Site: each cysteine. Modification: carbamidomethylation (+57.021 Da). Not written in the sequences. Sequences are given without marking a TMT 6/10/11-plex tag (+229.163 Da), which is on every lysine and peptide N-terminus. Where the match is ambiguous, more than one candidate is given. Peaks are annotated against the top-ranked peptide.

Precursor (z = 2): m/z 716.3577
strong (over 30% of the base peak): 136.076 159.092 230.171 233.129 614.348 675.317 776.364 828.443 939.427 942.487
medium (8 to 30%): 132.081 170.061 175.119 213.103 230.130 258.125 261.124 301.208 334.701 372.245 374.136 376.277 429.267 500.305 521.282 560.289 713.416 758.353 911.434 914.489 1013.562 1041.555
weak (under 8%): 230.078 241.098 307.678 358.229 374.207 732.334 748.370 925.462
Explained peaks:
b1 +A: 301.208
b2 +A: 372.245
b3 +G: 429.267
b4 +A: 500.305
b5 +N: 614.348
b6 +V: 713.416
b7 +D: 828.443
b8 +N: 942.487
b9 +V: 1041.555
b8-NH3: 925.462
a8: 914.489
a9: 1013.562
int. DN: 230.078
int. WA-CO: 230.130
int. WA: 258.125
immonium W: 159.092
intact tag: 230.171
Candidate peptides:
- AAGANVDNVWAD	99%
Mods: only the fixed ones; Molecular formula: C59[13C]4H95N16[15N]O21; Monoisotopic mass: 1430.6993 Da; Precursor error: +1.1 ppm; Cleavages seen: 9 of 11; From protein: Large ribosomal subunit protein P1B (RPP1B, P10622); Organism: Saccharomyces cerevisiae; Measured neutral mass: 1430.701 Da; Specificity: one end was not made by the enzyme

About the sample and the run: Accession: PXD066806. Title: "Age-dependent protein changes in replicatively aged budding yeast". Source organism: Saccharomyces cerevisiae. The study asks which nuclear proteins change in abundance in the earliest stages of replicative aging in budding yeast. Nuclei from young daughter cells (about 0-2 generations) and moderately aged mother cells (about 6-7 generations) from mini-chemostat aging devices were compared by TMT proteomics, with 5 biological replicates per group multiplexed together. Nuclei isolated with a kit, bead-beaten in urea buffer, reduced, alkylated, methanol/chloroform precipitated, trypsin digested, C18 desalted, TMT labelled and pooled; nano C18 LC, 2 h gradient, Q Exactive HF-X, HCD MS2. Sample details: strain: BY4743 (diploid); material: isolated nuclei. The peptides result from digestion with trypsin.